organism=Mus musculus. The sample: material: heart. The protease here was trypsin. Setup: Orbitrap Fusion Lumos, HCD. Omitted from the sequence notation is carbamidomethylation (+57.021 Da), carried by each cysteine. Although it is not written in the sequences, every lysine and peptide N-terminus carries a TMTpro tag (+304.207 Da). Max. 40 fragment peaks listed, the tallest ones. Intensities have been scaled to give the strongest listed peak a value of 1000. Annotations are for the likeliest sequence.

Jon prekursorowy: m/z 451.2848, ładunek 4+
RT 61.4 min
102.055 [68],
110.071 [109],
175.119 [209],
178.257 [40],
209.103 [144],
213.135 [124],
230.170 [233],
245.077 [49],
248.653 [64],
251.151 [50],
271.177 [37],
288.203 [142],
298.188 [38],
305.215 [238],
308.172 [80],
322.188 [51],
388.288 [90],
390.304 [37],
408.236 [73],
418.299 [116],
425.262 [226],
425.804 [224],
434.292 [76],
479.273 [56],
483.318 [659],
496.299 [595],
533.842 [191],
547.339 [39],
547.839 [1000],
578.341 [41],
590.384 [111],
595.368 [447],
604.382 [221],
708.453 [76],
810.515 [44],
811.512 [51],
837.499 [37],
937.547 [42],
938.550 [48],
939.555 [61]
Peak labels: 175.119 -> y1, 288.203 -> y2, 425.262 -> y3, 213.135 -> y3^2+, 496.299 -> y4, 248.653 -> y4^2+, 595.368 -> y5, 298.188 -> y5^2+, 708.453 -> y6, 837.499 -> y7, 418.299 -> b1, 425.804 -> b2^2+, 483.318 -> b3^2+, 547.839 -> b4^2+, 604.382 -> b5^2+, 271.177 -> y2-NH3, 408.236 -> y3-NH3, 479.273 -> y4-NH3, 578.341 -> y5-NH3, 390.304 -> a1, 209.103 -> internal AH, 245.077 -> internal DE, 251.151 -> internal HL, 308.172 -> internal VAH, 322.188 -> internal AHL, 102.055 -> E immonium, 110.071 -> H immonium, 305.215 -> whole tag
Proposed sequence: LKDEIVAHLR (confidence 0.99)
PTMs: only the fixed ones | Calculated mass: 1801.1071 Da | Precursor mass error: +1.7 ppm | Protein match: Complex I intermediate-associated protein 30, mitochondrial (Ndufaf1, Q9CWX2) | Protein positions: 98-107 | Neutral mass: 1801.110 Da | Order not shown by the fragments: none